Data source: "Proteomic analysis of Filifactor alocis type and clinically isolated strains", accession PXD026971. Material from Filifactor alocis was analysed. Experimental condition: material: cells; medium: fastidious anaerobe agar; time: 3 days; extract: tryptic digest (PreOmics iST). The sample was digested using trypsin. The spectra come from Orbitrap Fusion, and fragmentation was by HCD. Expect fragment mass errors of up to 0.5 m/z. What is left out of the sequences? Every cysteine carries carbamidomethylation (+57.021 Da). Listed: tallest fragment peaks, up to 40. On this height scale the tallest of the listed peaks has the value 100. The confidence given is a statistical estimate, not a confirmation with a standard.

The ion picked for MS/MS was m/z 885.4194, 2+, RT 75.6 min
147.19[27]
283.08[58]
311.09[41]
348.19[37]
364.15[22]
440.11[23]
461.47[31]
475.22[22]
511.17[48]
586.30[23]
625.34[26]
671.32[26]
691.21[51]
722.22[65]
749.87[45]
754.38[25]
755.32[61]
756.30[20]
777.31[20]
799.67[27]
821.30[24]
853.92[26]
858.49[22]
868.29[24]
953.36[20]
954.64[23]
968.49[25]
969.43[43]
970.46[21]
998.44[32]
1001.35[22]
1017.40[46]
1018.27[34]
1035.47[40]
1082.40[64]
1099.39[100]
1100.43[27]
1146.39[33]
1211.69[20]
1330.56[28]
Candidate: GDVGN(deam)GGLTLYNM(ox)LSNK, strong
Mods: deamidation on N5 and oxidation on M13
Bond coverage: 8 of 16
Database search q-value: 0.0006
From protein: Copper amine oxidase domain protein (HMPREF0389_01545, D6GTV6)
Residues: 210-226
Species: Filifactor alocis
Residues whose order the peaks leave open: G1-D2, G4-L8, L10-Y11, N12-M13, S15-N16
Peak identities: 1099.39 y9; 722.22 y6; 755.32 b9-NH3; 749.87 y14 2+; 311.09 b4-H2O; 348.19 y3; 998.44 y8; 461.47 y4; 799.67 y15 2+; 1100.43 y9 isotope; 147.19 y1; 671.32 b8; 754.38 b9-H2O; 868.29 y7-NH3 or b10-NH3; 756.30 b9-NH3 isotope